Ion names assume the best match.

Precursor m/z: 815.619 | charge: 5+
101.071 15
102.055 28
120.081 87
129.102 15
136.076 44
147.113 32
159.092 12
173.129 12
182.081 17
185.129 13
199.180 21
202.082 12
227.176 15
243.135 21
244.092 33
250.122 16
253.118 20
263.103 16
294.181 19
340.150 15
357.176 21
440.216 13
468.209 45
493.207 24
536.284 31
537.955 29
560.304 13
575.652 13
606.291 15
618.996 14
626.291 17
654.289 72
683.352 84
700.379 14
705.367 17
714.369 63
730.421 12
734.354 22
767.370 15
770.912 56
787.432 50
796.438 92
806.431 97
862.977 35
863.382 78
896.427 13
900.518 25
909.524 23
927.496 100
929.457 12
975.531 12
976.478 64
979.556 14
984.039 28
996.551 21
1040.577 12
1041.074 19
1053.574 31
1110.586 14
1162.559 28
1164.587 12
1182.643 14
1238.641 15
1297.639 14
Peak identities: y1 +K (147.113) | y2 +F (294.181) | y4 +NQ (536.284) | y5 +F (683.352) | y6 +I (796.438) | y7 +I (909.524) | y8 +S (996.551) | y9 +G (1053.574) | y11 +DE (1297.639) | b14 2+ (714.369) | b15 2+ +I (770.912) | b16 2+ +A (806.431) | b16 3+ (537.955) | b17 2+ +L (862.977) | b17 3+ (575.652) | b18 2+ +E (927.496) | b19 2+ +L (984.039) | b20 2+ +L (1040.577) | y1-H2O (129.102) | b14-H2O 2+ (705.367) | b19-NH3 2+ (975.531) | IA internal (185.129) | LL-CO internal (199.180) | NS internal (202.082) | LL internal (227.176) | LE internal (243.135) | GDA internal (244.092) | FD internal (263.103) | immonium Q (101.071) | immonium E (102.055) | immonium F (120.081) | immonium Y (136.076) | b20 2+ isotope (1041.074)
Matches:
1) DVGRKPPTFGDASVIALELLNSGYEFDEGSIIFNQFK (confidence 0.90)
Modifications: none; Molecular formula: C186H281N45O58; Theoretical neutral mass: 4073.0422 Da; Matched intensity: 61%; Bonds covered: 16 of 36; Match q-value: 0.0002; From protein: ATP synthase F(1) complex subunit gamma, mitochondrial (Atp5f1c, Q91VR2); Taxon: Mus musculus; Residues the ladder does not order: D1-V14, N21-F26, D27-E28, N34-Q35

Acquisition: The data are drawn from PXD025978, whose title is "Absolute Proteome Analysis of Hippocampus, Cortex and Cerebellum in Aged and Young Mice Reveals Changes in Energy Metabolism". Organism: Mus musculus. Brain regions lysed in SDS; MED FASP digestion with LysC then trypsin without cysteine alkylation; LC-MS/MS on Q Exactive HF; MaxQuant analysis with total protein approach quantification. Conditions of this sample: strain: C57BL/10J; extract: SDS lysate, MED FASP LysC and trypsin digest. Protease: trypsin. The instrument in this experiment was Q Exactive HF; ions were fragmented by HCD.